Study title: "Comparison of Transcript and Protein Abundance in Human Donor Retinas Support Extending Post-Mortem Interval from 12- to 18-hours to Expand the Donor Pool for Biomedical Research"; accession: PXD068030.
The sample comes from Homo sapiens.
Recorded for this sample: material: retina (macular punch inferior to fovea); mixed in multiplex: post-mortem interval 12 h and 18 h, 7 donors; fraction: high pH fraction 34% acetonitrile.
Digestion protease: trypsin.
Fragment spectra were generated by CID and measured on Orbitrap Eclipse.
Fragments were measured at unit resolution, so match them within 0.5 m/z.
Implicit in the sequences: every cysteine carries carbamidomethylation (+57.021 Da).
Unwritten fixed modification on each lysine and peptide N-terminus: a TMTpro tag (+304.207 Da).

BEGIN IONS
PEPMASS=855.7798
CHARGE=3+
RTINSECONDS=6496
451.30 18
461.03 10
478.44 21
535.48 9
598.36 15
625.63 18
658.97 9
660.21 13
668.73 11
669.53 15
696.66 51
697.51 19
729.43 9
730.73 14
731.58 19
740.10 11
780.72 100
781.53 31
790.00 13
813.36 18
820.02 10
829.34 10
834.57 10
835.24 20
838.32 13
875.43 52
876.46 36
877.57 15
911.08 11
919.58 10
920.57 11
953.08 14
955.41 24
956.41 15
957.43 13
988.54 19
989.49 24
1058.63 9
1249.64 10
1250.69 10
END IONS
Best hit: LLELFTDLSCNPEMM[Oxidation]K
Certainty: highly likely
Next best: LLELFTDLSCNPEM[Oxidation]MK - less likely
PTMs: oxidation on M15; Molecular formula: C100[13C]14H187N21[15N]4O34S3; Theoretical neutral mass: 2564.3186 Da; Matched intensity: 26%; Bonds covered: 8 of 15; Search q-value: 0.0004; Protein: BRO1 domain-containing protein BROX (BROX, Q5VW32); Location: 43-58; Species: Homo sapiens; Precursor neutral mass: 2564.318 Da
Interpreted peaks under the best match:
mz,ion
451.30,y1 +K
598.36,y2 +M[Oxidation]
729.43,y3 +M
955.41,y5 +PE
478.44,y5^2
535.48,y6^2 +N
658.97,y8^2 +SC
920.57,b5
1249.64,b8 +TDL
625.63,b8^2
668.73,b9^2 +S
740.10,b10-H2O^2
660.21,b3 or b9-H2O^2
956.41,y5 13C